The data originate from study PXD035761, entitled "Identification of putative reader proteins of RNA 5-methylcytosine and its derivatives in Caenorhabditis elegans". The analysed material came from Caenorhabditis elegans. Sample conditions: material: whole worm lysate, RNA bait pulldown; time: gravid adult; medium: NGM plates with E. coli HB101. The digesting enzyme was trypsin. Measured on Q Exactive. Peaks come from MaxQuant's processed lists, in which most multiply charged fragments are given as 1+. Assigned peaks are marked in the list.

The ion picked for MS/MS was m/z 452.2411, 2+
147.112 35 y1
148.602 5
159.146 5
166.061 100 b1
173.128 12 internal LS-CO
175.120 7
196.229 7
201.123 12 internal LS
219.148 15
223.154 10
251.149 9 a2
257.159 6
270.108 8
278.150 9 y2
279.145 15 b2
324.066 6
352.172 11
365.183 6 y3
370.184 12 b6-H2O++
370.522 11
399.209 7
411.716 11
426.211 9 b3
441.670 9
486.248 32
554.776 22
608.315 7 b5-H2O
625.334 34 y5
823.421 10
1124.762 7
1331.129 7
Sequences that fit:
1. [Formyl]-HIFLSMK: highly likely, 90%
Formula: C42H66N10O10S
Backbone bonds with an ion: 6 of 6
Species: Caenorhabditis elegans
Precursor neutral mass: 902.468 Da